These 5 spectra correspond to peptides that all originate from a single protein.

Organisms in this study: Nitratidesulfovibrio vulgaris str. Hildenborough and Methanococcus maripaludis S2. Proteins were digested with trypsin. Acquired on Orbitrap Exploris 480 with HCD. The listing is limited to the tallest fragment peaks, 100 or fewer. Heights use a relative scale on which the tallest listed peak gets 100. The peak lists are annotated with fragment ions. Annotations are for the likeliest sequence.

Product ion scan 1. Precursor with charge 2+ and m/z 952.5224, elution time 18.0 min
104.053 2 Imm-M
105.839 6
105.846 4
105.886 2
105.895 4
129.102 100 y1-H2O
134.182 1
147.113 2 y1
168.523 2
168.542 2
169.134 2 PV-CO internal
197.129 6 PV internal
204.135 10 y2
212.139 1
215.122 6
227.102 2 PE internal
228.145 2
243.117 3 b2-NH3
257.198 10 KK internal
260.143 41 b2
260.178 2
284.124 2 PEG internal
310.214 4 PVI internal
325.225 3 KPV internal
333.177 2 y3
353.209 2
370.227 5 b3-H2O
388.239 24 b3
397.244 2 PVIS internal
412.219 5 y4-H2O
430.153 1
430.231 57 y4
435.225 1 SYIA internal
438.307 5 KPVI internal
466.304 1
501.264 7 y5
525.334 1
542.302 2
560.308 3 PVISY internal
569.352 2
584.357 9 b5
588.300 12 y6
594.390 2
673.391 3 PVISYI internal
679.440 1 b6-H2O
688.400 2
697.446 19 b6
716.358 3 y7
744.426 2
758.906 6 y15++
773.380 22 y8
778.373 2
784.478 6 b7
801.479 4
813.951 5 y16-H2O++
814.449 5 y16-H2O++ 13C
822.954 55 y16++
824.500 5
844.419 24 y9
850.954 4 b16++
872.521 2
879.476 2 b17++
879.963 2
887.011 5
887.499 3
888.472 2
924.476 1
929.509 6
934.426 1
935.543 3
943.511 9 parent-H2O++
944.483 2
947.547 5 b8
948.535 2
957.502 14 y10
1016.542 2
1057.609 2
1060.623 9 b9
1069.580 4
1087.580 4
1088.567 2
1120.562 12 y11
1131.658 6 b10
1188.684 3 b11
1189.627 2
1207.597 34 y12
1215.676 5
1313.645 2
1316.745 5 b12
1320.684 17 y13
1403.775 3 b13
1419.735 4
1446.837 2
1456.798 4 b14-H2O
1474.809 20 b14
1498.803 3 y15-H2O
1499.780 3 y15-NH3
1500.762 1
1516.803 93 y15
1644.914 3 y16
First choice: MKKPVISYIAGQSAPEGK
How sure: 99%
Lower-ranked matches: none in contention

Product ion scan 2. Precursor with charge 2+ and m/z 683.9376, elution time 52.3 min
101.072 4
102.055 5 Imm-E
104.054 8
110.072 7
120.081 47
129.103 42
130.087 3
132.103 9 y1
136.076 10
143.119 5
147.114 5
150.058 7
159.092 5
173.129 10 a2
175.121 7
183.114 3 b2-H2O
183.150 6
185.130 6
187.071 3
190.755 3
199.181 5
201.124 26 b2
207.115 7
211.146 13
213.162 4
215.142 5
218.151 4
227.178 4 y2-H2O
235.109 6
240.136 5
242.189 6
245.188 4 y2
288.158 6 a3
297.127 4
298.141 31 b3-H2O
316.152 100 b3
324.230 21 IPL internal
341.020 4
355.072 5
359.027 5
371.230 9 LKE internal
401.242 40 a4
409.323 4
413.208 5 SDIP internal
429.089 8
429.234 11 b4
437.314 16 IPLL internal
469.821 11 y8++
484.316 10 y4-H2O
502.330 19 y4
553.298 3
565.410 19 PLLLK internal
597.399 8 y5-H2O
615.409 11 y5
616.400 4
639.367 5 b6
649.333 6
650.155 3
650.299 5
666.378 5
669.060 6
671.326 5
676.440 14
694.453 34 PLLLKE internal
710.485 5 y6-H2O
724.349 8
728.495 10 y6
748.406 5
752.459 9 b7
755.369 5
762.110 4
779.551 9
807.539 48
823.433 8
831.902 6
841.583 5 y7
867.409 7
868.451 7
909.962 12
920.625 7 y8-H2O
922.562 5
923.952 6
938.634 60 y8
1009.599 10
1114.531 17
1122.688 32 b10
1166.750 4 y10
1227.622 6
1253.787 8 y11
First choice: ISDIPLLLKEII
How sure: 99%
Lower-ranked matches: none in contention

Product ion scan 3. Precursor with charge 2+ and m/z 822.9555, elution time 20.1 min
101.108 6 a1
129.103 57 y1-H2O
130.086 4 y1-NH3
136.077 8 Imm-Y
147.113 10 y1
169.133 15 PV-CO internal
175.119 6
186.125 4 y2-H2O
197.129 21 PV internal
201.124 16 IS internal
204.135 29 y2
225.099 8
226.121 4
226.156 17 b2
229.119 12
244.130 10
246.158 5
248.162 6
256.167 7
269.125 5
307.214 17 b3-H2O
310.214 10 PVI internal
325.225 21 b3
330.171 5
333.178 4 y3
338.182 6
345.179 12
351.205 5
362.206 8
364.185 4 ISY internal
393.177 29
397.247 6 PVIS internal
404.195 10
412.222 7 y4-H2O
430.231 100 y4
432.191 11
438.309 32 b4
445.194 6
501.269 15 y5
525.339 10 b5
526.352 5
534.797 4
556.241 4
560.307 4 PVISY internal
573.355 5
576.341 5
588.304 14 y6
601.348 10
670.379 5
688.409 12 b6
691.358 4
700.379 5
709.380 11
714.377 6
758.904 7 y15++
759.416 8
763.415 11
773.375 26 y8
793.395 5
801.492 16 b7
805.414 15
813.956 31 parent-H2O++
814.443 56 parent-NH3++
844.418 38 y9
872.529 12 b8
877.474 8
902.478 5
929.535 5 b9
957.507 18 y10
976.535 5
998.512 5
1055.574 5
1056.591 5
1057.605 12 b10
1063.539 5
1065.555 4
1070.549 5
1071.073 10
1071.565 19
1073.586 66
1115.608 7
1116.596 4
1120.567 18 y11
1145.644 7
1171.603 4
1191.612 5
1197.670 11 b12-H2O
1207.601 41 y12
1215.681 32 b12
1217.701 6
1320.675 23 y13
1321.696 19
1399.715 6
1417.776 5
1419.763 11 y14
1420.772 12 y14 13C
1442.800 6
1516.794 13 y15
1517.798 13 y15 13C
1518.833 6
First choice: KPVISYIAGQSAPEGK
How sure: 99%
Lower-ranked matches: none in contention

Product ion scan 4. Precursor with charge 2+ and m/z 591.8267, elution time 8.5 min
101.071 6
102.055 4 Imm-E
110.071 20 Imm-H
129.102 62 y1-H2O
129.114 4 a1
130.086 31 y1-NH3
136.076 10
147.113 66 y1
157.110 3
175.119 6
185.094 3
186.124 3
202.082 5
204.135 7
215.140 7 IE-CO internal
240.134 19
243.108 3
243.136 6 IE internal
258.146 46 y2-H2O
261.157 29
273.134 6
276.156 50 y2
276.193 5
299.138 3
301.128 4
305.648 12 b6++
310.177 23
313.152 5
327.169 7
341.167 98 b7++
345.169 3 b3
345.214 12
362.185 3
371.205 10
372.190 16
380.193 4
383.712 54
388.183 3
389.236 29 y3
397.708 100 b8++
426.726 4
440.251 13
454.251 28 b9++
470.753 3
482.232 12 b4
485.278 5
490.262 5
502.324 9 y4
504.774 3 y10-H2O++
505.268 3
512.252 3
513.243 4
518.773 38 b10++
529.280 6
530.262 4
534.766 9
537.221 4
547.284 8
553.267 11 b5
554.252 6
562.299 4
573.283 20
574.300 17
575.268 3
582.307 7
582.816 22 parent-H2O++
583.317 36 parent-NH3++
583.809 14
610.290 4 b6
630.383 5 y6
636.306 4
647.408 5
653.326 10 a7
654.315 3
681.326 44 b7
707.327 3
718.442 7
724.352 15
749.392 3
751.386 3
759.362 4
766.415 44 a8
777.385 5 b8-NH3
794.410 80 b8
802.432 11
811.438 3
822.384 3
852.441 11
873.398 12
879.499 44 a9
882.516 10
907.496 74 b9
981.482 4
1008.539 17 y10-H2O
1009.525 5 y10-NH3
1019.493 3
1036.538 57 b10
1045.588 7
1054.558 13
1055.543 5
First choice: RMGHAGAIIEK
How sure: 99%
Lower-ranked matches: none in contention

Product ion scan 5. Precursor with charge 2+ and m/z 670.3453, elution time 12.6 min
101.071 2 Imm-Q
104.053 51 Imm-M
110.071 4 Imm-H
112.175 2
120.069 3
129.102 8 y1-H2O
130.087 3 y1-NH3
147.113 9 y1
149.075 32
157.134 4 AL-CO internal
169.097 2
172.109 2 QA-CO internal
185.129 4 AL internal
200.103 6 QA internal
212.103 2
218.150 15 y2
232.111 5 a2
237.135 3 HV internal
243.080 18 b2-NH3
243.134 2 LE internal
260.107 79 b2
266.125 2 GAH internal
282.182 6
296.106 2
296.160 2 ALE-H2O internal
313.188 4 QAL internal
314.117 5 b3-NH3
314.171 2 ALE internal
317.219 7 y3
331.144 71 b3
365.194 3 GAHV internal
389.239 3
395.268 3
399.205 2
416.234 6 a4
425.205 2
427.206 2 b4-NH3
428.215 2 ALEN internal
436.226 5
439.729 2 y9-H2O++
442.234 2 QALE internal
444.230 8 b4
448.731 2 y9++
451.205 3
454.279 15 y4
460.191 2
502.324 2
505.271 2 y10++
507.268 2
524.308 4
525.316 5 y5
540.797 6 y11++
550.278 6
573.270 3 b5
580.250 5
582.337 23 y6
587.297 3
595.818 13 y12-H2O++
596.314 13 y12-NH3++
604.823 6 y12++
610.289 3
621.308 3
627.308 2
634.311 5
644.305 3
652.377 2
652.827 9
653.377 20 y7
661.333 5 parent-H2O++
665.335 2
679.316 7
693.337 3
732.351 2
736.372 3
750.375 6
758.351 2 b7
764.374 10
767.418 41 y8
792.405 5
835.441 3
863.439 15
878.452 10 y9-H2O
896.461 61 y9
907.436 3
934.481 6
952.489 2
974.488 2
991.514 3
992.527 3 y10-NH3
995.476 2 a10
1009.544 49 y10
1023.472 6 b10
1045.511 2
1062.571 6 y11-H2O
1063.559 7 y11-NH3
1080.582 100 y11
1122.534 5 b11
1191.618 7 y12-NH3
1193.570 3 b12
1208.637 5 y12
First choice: MQALENAGAHVAK
How sure: 99%
Lower-ranked matches: none in contention

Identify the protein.
Succinate--CoA ligase [ADP-forming] subunit alpha (sucD, Q6LYN5, Methanococcus maripaludis).

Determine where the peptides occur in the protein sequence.
MKKPVISYIAGQSAPEGK (226-243), KPVISYIAGQSAPEGK (228-243), RMGHAGAIIEK (244-254), MQALENAGAHVAK (263-275), ISDIPLLLKEII (277-288).

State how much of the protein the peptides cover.
covered=54; length=288 residues; coverage=19%